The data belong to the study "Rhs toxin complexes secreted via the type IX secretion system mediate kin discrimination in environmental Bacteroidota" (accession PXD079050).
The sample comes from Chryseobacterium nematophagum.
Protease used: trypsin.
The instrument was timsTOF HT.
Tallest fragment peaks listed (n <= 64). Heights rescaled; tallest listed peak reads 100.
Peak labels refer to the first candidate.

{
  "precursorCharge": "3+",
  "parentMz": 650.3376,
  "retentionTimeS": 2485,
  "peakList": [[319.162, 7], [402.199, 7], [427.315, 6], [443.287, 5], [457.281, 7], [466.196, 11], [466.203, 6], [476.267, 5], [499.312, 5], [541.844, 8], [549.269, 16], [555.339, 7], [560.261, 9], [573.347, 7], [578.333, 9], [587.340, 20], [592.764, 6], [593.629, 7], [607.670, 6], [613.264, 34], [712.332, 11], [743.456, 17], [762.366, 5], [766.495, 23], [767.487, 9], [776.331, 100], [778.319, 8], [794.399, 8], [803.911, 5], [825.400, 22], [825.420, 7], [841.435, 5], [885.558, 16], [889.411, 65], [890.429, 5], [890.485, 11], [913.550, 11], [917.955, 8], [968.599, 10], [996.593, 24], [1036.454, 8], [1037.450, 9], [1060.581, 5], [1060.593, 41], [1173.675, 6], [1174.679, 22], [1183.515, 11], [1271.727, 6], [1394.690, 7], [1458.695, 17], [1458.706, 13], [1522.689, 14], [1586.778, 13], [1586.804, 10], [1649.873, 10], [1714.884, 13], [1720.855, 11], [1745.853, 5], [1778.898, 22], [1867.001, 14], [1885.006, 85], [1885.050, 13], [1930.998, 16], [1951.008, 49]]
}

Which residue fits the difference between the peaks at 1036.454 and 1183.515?
Gap: 147.061 | Match: phenylalanine (F) | Residue mass: 147.068

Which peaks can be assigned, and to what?
y3 +DGK	319.162
y4 +M(ox)	466.196
y5 +F	613.264
y6 +Y	776.331
y7 +I	889.411
y8 +M(ox)	1036.454
y9 +F	1183.515
y12 +PIE	1522.689
y14 +KK	1778.898
b7	766.495
b8 +F	913.550
b8^2	457.281
b9 +M(ox)	1060.581
b10 +I	1173.675
b10^2	587.340
b14	1745.853
y4-CH4SO	402.199
y5-CH4SO	549.269
y6-CH4SO	712.332
y7-CH4SO	825.420
y12-CH4SO	1458.695
y13-CH4SO	1586.804
y14-CH4SO	1714.884
b9-CH4SO	996.593
b10-H2O^2	578.333
a8	885.558
y8 M+1	1037.450

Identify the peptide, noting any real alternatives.
1) GIKKPIEFM(ox)IYFM(ox)DGK - 0.99

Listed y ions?
y3, y4, y5, y6, y7, y8, y9, y12 and y14.

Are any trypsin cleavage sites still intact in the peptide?
Cleavage did not occur after K3; the total is 1.

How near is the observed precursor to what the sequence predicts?
Calc. m/z 650.3352, error +3.7 ppm.

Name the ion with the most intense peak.
mz=776.331; ion=y6; description=the last 6 residues (YFMDGK), charge 1+